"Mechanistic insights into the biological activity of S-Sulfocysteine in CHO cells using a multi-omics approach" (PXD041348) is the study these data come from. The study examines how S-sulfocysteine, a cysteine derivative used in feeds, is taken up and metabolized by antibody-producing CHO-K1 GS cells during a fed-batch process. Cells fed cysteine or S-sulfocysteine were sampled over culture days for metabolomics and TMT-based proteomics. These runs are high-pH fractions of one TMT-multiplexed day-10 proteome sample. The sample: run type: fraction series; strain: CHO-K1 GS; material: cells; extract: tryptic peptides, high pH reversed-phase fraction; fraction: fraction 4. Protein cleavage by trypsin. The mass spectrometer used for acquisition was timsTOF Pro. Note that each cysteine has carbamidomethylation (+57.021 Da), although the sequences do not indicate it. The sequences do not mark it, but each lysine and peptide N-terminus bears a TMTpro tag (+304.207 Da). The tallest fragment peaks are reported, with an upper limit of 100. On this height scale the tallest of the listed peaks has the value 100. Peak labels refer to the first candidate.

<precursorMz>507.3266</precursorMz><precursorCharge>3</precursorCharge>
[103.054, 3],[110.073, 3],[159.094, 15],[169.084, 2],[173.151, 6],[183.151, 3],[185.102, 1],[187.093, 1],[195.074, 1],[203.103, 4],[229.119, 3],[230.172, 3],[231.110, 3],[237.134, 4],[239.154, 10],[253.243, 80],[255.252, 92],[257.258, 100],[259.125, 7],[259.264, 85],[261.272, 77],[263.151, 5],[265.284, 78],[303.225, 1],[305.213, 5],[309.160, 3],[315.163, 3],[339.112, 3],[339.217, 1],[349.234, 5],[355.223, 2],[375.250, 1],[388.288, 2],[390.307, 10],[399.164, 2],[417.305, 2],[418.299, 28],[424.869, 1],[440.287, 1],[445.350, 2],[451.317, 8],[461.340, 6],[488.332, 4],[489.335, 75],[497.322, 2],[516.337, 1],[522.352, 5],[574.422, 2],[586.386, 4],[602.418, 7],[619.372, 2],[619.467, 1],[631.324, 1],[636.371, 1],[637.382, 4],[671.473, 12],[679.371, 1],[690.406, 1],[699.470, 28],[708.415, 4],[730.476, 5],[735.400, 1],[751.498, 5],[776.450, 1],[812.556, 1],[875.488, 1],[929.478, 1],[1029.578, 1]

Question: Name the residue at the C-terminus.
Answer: K, lysine.

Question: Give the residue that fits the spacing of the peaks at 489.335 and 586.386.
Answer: For a gap of 97.051, the match is proline (P), with residue mass 97.053.

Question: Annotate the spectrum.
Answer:
451.317: y1+
637.382: y3+
708.415: y4+
418.299: b1+
489.335: b2+
586.386: b3+
699.470: b4+
812.556: b5+
619.372: y3-H2O+
690.406: y4-H2O+
390.307: a1+
461.340: a2+
671.473: a4+
305.213: cleaved tag

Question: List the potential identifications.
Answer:
#1 LAPLLAEGK | 99%

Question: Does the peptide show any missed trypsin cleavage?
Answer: No missed sites.